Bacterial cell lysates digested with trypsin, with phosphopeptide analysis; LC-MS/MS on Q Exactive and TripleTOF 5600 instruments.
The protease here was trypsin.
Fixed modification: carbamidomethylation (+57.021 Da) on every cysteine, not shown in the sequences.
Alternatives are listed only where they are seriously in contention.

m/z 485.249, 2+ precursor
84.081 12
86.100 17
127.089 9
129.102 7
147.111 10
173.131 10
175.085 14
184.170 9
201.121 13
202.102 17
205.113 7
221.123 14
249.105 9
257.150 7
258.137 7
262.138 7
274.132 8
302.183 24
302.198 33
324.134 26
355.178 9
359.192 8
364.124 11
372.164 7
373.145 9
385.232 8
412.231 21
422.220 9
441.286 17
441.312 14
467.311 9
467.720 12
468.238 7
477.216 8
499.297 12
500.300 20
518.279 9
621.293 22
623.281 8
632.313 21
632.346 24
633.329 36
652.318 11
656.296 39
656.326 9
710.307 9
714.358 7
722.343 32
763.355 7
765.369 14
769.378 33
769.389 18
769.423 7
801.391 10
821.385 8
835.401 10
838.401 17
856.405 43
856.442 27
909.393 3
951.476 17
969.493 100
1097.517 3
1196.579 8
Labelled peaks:
y1 +K	147.111
y3 +HQ	412.231
y5 +ED	656.296
y6 +L	769.389
y7 +S	856.405
b2 +LS	201.121
y1-H2O	129.102
y7-H2O	838.401
a2	173.131
precursor	969.493
imm(K-NH3)	84.081
Rank 1: LSLEDHQK, 0.98
Molecular formula: C41H68N12O15
Share of listed intensity explained: 29%
Bonds covered: 5 of 7
Precursor neutral mass: 968.483 Da